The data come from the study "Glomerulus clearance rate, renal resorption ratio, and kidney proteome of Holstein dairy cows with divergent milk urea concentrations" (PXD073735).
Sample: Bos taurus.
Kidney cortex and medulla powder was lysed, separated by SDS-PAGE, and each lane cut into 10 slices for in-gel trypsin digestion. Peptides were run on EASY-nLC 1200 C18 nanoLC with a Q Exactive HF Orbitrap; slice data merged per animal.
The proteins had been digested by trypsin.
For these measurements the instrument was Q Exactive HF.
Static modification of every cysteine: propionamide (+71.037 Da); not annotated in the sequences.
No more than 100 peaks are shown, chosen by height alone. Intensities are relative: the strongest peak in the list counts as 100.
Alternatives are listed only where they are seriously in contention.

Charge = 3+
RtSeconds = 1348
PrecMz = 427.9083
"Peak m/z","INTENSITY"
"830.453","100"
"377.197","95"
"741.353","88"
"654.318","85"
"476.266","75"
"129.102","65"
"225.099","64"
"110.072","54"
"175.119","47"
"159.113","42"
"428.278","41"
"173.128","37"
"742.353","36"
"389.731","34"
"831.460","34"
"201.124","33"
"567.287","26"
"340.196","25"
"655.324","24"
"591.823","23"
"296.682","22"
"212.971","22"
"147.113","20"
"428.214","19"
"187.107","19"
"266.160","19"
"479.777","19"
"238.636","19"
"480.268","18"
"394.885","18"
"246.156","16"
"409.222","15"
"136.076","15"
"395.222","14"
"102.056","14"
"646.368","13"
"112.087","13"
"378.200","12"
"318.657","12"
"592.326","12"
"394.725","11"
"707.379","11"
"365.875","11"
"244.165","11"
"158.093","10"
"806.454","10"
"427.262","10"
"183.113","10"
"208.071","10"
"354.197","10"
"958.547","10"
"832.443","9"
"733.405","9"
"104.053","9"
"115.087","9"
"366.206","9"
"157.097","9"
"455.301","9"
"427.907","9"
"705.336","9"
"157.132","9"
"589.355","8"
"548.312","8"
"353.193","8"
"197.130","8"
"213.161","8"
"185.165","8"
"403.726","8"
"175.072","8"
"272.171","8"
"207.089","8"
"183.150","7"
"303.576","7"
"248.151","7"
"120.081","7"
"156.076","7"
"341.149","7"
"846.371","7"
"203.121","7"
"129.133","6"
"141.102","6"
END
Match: VSHKPSGLVMAR
How sure: 99%
Mods: none | Elemental formula: C55H96N18O15S | Monoisotopic mass: 1280.7023 Da | Cleavages seen: 11 of 11 | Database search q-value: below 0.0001 | Precursor neutral mass: 1280.703 Da | Residues the ladder does not order: none
Peak labels: {"175.119": "y1+", "246.156": "y2+", "377.197": "y3+", "476.266": "y4+", "238.636": "y4++", "589.355": "y5+", "646.368": "y6+", "733.405": "y7+", "830.453": "y8+", "958.547": "y9+", "479.777": "y9++", "548.312": "y10++", "365.875": "y10+++", "591.823": "y11++", "394.885": "y11+++", "187.107": "b2+", "806.454": "b8+", "403.726": "b8++", "158.093": "y1-NH3+", "266.160": "b5-H2O++", "394.725": "b8-H2O++", "159.113": "a2+", "427.907": "precursor+++", "185.165": "internal LV-CO", "207.089": "internal SH-H2O", "213.161": "internal LV", "225.099": "internal SH", "353.193": "internal SHK", "104.053": "imm(M)", "110.072": "imm(H)", "112.087": "imm(R-NH3)", "366.206": "y10+++ iso1", "378.200": "y3+ iso1", "395.222": "y11+++ iso1", "592.326": "y11++ iso1", "831.460": "y8+ iso1"}
Likely also present: ISSSAFSR (2+), giving b2+ 201.124, y3+ 409.222, y5+ 567.287, y6+ 654.318, y7+ 741.353